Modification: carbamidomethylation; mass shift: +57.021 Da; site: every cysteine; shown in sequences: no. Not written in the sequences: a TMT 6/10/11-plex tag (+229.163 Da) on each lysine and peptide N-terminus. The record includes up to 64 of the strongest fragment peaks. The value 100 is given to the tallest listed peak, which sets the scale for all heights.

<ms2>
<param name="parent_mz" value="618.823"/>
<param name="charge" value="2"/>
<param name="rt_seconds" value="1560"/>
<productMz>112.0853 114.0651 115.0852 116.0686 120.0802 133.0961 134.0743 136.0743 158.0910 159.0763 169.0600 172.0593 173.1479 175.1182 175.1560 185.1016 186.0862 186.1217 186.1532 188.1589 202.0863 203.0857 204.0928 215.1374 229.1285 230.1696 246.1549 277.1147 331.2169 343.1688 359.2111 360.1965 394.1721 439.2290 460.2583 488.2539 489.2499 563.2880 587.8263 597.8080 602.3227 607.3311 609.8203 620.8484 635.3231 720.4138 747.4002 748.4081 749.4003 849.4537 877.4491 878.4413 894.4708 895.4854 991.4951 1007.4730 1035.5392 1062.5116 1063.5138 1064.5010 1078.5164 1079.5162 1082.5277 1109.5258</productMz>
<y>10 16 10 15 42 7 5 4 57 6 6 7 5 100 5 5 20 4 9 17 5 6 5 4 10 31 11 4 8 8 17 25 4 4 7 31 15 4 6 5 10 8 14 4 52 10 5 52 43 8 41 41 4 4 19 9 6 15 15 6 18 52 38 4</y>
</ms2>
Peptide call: EEFLENAR
How sure: 0.99
Mods: only the fixed ones | Chemical formula: C51[13C]4H86N13[15N]O18 | Calculated mass: 1235.6349 Da | Explained intensity: 68% | Cleavages seen: 7 of 7 | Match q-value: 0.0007 | From protein: Eukaryotic translation initiation factor 3 subunit E (HaLaN_01495, A0A699Y9C8) | Neutral mass: 1235.631 Da | Stretches of unproven order: none
Matched peaks:
| m/z | ion |
|---|---|
| 175.1182 | y1 |
| 246.1549 | y2 |
| 360.1965 | y3 |
| 602.3227 | y5 |
| 749.4003 | y6 |
| 878.4413 | y7 |
| 359.2111 | b1 |
| 488.2539 | b2 |
| 635.3231 | b3 |
| 748.4081 | b4 |
| 877.4491 | b5 |
| 991.4951 | b6 |
| 1062.5116 | b7 |
| 158.0910 | y1-NH3 |
| 229.1285 | y2-NH3 |
| 343.1688 | y3-NH3 |
| 331.2169 | a1 |
| 460.2583 | a2 |
| 607.3311 | a3 |
| 720.4138 | a4 |
| 849.4537 | a5 |
| 609.8203 | precursor-H2O^2 |
| 186.0862 | int. NA |
| 112.0853 | imm(R-NH3) |
| 120.0802 | imm(F) |
| 230.1696 | tag ion |
| 1063.5138 | b7 isotope |

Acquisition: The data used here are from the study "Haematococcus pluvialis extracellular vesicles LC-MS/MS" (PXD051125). Sample details: organism: Haematococcus pluvialis; material: extracellular vesicles from culture medium; treatment: high light (350 µmol/m2/s) and sodium acetate (45 mM) stress; extract: exosome protein extraction kit, tryptic peptides; method: TMT labelling, HPLC fractionation, LC-MS/MS. The protease used was trypsin.